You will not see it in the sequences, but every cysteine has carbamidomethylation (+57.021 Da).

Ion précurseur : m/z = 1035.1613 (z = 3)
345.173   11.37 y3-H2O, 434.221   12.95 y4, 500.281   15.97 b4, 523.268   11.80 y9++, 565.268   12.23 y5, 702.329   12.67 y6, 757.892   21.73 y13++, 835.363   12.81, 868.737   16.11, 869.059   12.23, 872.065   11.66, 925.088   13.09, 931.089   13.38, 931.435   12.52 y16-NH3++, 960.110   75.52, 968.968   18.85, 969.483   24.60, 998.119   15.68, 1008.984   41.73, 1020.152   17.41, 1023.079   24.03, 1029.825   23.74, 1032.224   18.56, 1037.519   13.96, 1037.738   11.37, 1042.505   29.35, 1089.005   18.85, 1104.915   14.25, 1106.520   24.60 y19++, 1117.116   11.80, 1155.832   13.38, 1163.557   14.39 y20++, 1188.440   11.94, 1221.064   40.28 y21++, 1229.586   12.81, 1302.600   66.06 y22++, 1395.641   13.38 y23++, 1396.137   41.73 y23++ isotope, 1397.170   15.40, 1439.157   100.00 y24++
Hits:
1. LISWYDNEFGYSNRVVDLMVHMASKE - high
Chemical formula: C139H207N35O42S2; Theoretical neutral mass: 3102.4579 Da; Backbone bonds with an ion: 11 of 25; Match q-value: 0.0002; Order taken from the database: E8-N13, R14-D17, L18-V20, A23-E26

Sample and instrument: Source species: Ovis aries. Digest: trypsin. MS used: timsTOF Pro.